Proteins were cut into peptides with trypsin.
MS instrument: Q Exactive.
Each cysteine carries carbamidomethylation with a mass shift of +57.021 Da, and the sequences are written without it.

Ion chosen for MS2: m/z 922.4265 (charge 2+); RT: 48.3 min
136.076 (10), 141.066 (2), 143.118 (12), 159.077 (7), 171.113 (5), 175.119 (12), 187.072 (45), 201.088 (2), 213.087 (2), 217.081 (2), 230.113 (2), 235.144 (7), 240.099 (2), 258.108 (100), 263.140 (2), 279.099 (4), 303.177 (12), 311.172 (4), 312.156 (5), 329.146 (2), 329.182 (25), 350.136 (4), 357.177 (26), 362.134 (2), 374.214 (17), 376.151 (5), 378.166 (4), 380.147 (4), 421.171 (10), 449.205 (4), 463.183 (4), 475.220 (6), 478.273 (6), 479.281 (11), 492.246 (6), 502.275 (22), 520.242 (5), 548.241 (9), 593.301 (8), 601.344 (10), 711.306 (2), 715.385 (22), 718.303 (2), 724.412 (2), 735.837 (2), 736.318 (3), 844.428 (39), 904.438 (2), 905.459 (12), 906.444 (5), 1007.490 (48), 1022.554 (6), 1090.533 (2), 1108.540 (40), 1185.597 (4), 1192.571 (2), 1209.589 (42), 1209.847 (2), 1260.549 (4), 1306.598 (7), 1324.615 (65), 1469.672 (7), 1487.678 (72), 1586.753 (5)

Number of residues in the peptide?
Its length is 17 residues.

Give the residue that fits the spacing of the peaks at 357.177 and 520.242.
Gap: 163.065 | Match: tyrosine (Y) | Residue mass: 163.063

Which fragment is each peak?
y1 175.119
y3 303.177
y4 374.214
y5 502.275
y6 601.344
y7 715.385
y8 844.428
y9 1007.490
y10 1108.540
y11 1209.589
y12 1324.615
y13 1487.678
y14 1586.753
b2 187.072
b3 258.108
b4 357.177
b5 520.242
b7 736.318
y10-18 1090.533
y11-17 1192.571
y12-18 1306.598
y13-18 1469.672
y13-17(2+) 735.837
b3-18 240.099
b7-18 718.303
a2 159.077
a3 230.113
a4 329.182
a5 492.246
AV-28 internal 143.118
AV internal 171.113
EA internal 201.088
DT internal 217.081
VY-28 internal 235.144
VY internal 263.140
YD internal 279.099
YDT-18 internal 362.134
VYD internal 378.166
YDT internal 380.147
AVYD internal 449.205
imm. Y 136.076

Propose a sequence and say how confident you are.
GEAVYDTTYENVQAGAR
Certainty: very high

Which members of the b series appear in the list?
b2, b3, b4, b5 and b7.